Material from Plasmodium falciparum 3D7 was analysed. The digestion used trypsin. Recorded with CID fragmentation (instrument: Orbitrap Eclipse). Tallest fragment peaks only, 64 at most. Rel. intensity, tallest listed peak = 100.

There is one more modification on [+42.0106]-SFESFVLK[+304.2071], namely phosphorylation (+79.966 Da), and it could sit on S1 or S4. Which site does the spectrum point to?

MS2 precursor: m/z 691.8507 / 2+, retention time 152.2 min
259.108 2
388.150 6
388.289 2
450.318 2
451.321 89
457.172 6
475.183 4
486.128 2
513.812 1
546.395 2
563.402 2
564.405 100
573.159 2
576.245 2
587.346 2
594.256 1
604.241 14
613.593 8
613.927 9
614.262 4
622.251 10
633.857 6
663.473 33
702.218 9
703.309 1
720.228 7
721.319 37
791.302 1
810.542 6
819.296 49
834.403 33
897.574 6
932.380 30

The modification is on S1: [+42.0106]-S[+79.9663]FESFVLK[+304.2071]. b3 at 486.128, y7^2 at 587.346 and y5 at 897.574 will fit S1 but will not fit S4.

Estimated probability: 0.99
Fragment assignments: 259.108 -> b2-H3PO4, 388.150 -> b3-H3PO4, 451.321 -> y1, 475.183 -> b4-H3PO4, 486.128 -> b3, 513.812 -> y6^2, 546.395 -> y2-H2O, 564.405 -> y2, 573.159 -> b4, 587.346 -> y7^2, 622.251 -> b5-H3PO4, 663.473 -> y3, 702.218 -> b5-H2O, 720.228 -> b5, 721.319 -> b6-H3PO4, 791.302 -> a6, 810.542 -> y4, 819.296 -> b6, 834.403 -> b7-H3PO4, 897.574 -> y5, 932.380 -> b7